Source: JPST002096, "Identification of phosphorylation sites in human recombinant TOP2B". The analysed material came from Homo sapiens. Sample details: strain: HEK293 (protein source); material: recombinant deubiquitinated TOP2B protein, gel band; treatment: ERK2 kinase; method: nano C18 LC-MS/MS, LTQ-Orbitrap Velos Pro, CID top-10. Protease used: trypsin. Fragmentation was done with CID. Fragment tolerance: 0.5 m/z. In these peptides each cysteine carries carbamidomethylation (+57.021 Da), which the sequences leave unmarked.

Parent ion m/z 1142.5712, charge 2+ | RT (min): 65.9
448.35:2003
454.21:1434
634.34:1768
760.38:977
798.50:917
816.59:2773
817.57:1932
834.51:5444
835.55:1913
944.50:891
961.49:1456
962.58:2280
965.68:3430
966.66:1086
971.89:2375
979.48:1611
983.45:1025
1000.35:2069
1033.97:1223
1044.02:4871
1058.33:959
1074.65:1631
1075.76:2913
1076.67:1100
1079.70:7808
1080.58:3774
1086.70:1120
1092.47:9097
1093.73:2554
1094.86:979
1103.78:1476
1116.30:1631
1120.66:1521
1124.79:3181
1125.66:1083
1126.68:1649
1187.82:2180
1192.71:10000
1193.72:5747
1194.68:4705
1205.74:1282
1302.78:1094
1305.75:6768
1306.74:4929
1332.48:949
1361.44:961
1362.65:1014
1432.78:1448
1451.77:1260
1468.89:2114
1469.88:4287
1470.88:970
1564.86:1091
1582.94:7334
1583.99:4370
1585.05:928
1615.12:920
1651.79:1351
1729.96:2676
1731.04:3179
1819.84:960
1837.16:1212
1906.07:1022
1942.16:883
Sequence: TPSGPDFNYILNMSLWSLTK
Confidence: 0.99
Alternatives: n/a
Modifications: none; Molecular formula: C105H158N24O31S; Theoretical neutral mass: 2283.1246 Da; Precursor mass error: +1.4 ppm; Order not shown by the fragments: T1-P2, P5-D6, S14-L15, S17-K20
Labelled peaks:
1192.71 y10
1092.47 b10 or y19^2+
1079.70 y9
1582.94 y13
1305.75 y11
1193.72 y10 iso1
834.51 y7
1306.74 y11 iso1
1044.02 y18^2+
1583.99 y13 iso1
1080.58 y9 iso1
965.68 y8
1731.04 y14 iso1
816.59 y7-18 or b8
1729.96 y14
962.58 b9-17 or y16-18^2+
1468.89 y12
1000.35 y17^2+
448.35 y4
835.55 y7 iso1
634.34 y5
1074.65 b10-18
979.48 b9
961.49 b9-18
1432.78 b13-18
1205.74 b11
1451.77 y12-17
1302.78 b12-17
1564.86 y13-18
966.66 y8 iso1
1819.84 b16-17
798.50 b8-18
1942.16 y16